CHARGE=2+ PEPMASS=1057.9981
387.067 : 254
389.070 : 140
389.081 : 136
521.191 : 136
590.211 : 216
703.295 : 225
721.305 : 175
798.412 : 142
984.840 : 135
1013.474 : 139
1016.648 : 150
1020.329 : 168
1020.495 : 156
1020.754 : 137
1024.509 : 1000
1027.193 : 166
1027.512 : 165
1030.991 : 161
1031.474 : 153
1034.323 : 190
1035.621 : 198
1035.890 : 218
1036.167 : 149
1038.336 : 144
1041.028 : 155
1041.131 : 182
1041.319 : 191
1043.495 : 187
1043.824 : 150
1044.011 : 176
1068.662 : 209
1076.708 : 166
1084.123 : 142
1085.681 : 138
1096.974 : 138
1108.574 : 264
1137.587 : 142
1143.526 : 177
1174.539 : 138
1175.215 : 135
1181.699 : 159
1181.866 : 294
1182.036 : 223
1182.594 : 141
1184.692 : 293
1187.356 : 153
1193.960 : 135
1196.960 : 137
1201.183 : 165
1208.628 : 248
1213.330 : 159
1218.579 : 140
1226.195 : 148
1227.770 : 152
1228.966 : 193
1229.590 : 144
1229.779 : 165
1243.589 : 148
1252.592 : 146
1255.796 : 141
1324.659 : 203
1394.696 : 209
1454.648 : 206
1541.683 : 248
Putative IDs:
1. [+42.0106]-SDEFSLADALPEHSPAKTSA (very likely, 90%)
PTMs: acetylation on the N-terminus; Chemical formula: C91H139N23O35; Monoisotopic mass: 2113.9804 Da; Precursor error: +0.6 ppm; Matched intensity: 26%; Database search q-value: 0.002; From protein: MAPK-interacting and spindle-stabilizing protein-like (MAPK1IP1L, Q8NDC0); Organism: Homo sapiens; Neutral mass: 2113.982 Da; Order not shown by the fragments: S1-F4, S5-L6, A7-D8, P11-E12, P15-S19
Fragment assignments: b4 = 521.19 | b5-H2O = 590.21 | b6-H2O = 703.30 | b6 = 721.31 | y8 = 798.41 | b19++ = 1013.47 | y10 = 1024.51 | y11 = 1137.59 | y12 = 1208.63 | y14 = 1394.70 | b13 = 1454.65 | b14 = 1541.68

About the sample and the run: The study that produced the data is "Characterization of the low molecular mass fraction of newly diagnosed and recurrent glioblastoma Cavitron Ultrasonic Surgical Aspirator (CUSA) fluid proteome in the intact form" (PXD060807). Source species: Homo sapiens. Experimental condition: material: CUSA fluid from tumor core; clinical group: newly diagnosed glioblastoma; extract: <10 kDa filtrate, intact peptides (FASP); pooling: pooled across patients. Enzyme: none (no digestion step). Instrument of acquisition: LTQ Orbitrap Elite.